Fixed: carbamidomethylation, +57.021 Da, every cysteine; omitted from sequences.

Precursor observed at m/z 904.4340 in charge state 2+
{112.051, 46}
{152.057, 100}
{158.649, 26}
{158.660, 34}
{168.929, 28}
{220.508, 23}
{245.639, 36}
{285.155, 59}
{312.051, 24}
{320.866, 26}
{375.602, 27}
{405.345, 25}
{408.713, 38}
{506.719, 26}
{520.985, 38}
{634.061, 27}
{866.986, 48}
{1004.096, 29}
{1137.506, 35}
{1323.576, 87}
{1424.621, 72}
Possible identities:
1. NGLVTWETQQTDYPR - fairly high
Modifications: none
Formula: C79H118N22O27
Mass error: -0.1 ppm
Matched intensity: 30%
Observed mass: 1806.853 Da
Annotation: 285.155 = b3; 1137.506 = y9; 1323.576 = y10; 1424.621 = y11

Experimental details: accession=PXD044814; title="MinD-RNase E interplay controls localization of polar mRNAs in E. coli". Biological source: Escherichia coli. Recorded for this sample: strain: chi1488 (minicell-producing); material: minicells (cell poles); extract: anti-GFP pull-down of MS2-GFP-bound RNA, on-bead tryptic digest. Proteins were proteolysed with trypsin. Acquired on Q Exactive Plus. Peaks come from MaxQuant's processed lists, in which most multiply charged fragments are given as 1+.